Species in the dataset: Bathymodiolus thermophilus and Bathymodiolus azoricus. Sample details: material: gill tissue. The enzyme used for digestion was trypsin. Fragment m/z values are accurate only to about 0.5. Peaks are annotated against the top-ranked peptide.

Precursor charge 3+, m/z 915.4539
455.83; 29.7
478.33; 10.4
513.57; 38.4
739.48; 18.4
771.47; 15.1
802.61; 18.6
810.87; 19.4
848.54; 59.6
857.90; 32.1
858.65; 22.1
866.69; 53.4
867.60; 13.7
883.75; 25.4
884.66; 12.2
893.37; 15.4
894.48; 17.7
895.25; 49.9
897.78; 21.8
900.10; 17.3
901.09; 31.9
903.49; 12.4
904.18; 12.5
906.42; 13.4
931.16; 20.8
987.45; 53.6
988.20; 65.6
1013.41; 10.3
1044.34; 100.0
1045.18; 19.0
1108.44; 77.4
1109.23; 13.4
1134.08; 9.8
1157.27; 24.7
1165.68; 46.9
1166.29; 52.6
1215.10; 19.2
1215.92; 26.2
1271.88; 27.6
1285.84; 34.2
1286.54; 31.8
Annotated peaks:
ion	m/z
y17(2+)	1044.34
y18(2+)	1108.44
y16(2+)	987.45
y14(2+)	866.69
y19(2+)	1165.68
y8(2+)	513.57
b22(2+)	1285.84
y7(2+)	455.83
y21(2+)	1271.88
y15(2+)	931.16
y20(2+)	1215.10
y13(2+)	802.61
y7-NH3	893.37
b7	771.47
y4	478.33
b9	1013.41
b19(2+)	1134.08
Top candidate: TTLVDKLLEQSQTFDDRFESTDR
Reliability: 99%
Alternatives: none in contention
Molecular formula: C117H186N32O44
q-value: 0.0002
Neutral mass: 2743.340 Da
Order not fixed by the main ion series: S11-D15, R17-E19, S20-D22